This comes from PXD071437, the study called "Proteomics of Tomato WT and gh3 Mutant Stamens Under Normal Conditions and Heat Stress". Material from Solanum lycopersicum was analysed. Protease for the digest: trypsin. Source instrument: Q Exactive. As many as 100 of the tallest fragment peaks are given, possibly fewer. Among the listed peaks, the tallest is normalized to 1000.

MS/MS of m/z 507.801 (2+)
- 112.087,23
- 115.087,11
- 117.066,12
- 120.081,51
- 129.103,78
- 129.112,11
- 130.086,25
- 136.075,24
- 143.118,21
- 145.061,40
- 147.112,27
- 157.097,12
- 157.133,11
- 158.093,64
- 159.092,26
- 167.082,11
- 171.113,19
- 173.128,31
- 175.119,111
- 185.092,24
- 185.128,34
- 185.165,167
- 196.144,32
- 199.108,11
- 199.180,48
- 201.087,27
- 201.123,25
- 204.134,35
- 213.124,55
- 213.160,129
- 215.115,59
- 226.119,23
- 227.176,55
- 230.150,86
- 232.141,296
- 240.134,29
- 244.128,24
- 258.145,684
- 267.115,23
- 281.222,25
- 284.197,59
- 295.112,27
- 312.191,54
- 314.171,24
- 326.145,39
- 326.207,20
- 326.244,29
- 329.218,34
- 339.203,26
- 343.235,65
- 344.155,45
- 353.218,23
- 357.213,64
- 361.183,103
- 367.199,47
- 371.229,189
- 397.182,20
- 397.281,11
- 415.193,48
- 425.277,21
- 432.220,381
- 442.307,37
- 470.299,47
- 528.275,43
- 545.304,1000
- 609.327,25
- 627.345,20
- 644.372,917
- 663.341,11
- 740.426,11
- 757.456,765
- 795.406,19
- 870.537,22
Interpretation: SGILVLAEGR [50%] / SGIIVLAEGR [50%]
Mass alone cannot separate the I and L versions.
Peak assignments under the best match:
112.087 → imm R-NH3
117.066 → a2
129.112 → imm R
143.118 → GI-CO internal
145.061 → b2
157.133 → LA-CO internal
158.093 → y1-NH3
171.113 → GI internal
175.119 → y1
185.128 → LA internal
185.165 → LV-CO internal
199.180 → IL-CO internal
201.087 → AE internal
213.160 → LV internal
215.115 → y2-NH3
227.176 → IL internal
230.150 → a3
232.141 → y2
240.134 → b3-H2O
258.145 → b3
284.197 → GIL internal
314.171 → LAE internal
326.244 → ILV internal
343.235 → a4
344.155 → y3-NH3
353.218 → b4-H2O
361.183 → y3
371.229 → b4
397.281 → LVLA internal
415.193 → y4-NH3
432.220 → y4
470.299 → b5
528.275 → y5-NH3
545.304 → y5
627.345 → y6-NH3
644.372 → y6
740.426 → y7-NH3
757.456 → y7
870.537 → y8